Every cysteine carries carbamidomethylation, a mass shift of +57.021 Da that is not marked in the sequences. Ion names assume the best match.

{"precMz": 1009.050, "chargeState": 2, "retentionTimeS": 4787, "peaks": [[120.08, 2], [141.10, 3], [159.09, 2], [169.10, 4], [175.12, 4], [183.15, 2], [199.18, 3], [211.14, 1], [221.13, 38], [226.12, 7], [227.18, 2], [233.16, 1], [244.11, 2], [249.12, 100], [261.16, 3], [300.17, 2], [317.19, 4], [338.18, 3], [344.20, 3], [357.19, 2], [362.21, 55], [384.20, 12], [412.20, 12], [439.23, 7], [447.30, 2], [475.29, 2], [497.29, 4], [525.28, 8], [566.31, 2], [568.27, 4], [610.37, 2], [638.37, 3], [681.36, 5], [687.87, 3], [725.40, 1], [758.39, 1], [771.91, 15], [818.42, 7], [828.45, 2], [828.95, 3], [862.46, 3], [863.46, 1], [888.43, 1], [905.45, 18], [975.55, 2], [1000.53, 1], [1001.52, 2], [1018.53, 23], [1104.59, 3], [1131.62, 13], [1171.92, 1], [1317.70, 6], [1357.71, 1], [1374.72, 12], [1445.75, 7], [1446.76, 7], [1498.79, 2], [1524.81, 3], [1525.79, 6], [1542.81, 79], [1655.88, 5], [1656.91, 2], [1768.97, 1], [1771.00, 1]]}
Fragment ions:
- 175.12: y1 +R
- 338.18: y2 +Y
- 439.23: y3 +T
- 568.27: y4 +E
- 681.36: y5 +L
- 818.42: y6 +H
- 905.45: y7 +S
- 1018.53: y8 +L
- 1131.62: y9 +I
- 566.31: y9^2
- 1317.70: y10 +W
- 1374.72: y11 +G
- 687.87: y11^2
- 1445.75: y12 +A
- 1542.81: y13 +P
- 771.91: y13^2
- 1655.88: y14 +L
- 828.45: y14^2
- 1768.97: y15 +L
- 249.12: b2 +TF
- 362.21: b3 +L
- 475.29: b4 +L
- 888.43: y7-NH3
- 1524.81: y13-H2O
- 1525.79: y13-NH3
- 344.20: b3-H2O
- 221.13: a2
- 447.30: a4
- 1000.53: prec-NH3^2
- 141.10: int(PA-CO)
- 169.10: int(PA)
- 183.15: int(LP-CO)
- 199.18: int(LL-CO)
- 211.14: int(LP)
- 226.12: int(PAG)
- 227.18: int(LL)
- 233.16: int(FL-CO)
- 244.11: int(GW)
- 261.16: int(FL)
- 300.17: int(WI)
- 357.19: int(GWI)
- 412.20: int(PAGW)
- 525.28: int(PAGWI)
- 638.37: int(PAGWIL)
- 120.08: imm. F
- 159.09: imm. W
- 828.95: y14^2 iso1
- 1446.76: y12 iso1
Interpretation: TFLLPAGWILSHLETYR
ID confidence: 99%
Chemical formula: C97H145N23O24
Theoretical neutral mass: 2016.0833 Da
Share of listed intensity explained: 92%
Backbone bonds with an ion: 15 of 16
Organism: Homo sapiens
Neutral mass: 2016.085 Da
Order not fixed by the main ion series: T1-F2

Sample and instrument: This one is from Homo sapiens. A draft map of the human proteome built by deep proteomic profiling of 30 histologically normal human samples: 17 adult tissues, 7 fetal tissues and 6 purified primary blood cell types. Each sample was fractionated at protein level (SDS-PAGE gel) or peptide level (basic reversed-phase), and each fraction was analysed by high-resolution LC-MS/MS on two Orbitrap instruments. Experimental condition: clinical group: histologically normal; time: adult; material: monocytes; extract: basic reversed-phase peptide fractionation; method: basic reversed-phase fractionation, LTQ Orbitrap Elite; fraction: 07. Ion dissociation was performed by HCD.